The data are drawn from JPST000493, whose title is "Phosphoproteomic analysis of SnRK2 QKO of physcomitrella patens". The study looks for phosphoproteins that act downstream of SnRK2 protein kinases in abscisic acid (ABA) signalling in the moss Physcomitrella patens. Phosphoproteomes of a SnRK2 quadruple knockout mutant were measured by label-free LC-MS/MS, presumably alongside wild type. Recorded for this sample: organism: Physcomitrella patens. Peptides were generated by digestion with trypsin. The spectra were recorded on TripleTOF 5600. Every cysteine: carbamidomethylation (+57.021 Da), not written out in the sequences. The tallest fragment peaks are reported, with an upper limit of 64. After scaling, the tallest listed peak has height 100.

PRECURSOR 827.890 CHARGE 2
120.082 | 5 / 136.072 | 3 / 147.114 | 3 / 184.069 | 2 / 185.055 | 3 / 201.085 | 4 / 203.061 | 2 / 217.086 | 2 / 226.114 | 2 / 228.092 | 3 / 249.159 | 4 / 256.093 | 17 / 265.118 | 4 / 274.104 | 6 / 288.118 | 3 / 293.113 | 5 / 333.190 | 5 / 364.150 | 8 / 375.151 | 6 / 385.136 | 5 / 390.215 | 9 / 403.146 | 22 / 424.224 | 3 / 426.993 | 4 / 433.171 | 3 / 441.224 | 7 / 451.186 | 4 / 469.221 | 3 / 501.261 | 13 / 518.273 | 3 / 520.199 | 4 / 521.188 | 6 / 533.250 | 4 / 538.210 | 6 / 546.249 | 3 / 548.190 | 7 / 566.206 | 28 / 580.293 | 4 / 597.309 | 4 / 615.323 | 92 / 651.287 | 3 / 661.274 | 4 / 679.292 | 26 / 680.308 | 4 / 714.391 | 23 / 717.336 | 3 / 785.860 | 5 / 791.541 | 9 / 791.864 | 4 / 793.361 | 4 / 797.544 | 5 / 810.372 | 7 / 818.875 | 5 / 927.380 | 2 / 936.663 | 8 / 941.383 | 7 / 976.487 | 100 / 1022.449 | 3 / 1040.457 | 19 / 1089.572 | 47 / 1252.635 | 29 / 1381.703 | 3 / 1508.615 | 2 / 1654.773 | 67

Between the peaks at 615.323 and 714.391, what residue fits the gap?
Measured gap 99.068 versus residue mass 99.068: a match to valine (V).

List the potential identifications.
DSAEYIFDVPQGWK
Assignment confidence: very high

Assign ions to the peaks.
147.114 y1, 333.190 y2, 390.215 y3, 518.273 y4, 615.323 y5, 714.391 y6, 976.487 y8, 1089.572 y9, 1252.635 y10, 274.104 b3, 403.146 b4, 566.206 b5, 679.292 b6, 941.383 b8, 1040.457 b9, 185.055 b2-H2O, 256.093 b3-H2O, 385.136 b4-H2O, 548.190 b5-H2O, 661.274 b6-H2O, 1022.449 b9-H2O, 375.151 a4, 538.210 a5, 818.875 parent-H2O++, 1654.773 parent, 201.085 int(AE), 265.118 int(EY-CO), 288.118 int(SAE), 293.113 int(EY), 364.150 int(AEY), 424.224 int(YIF), 469.221 int(PQGW), 120.082 imm F

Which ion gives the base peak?
The peak at m/z 976.487 comes from y8, that is, the last 8 residues (FDVPQGWK), charge 1+.

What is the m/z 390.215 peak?
What appears at m/z 390.215 is y3, namely the last 3 residues (GWK), charge 1+.

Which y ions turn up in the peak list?
y1, y2, y3, y4, y5, y6, y8, y9 and y10.

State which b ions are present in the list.
b3, b4, b5, b6, b8 and b9.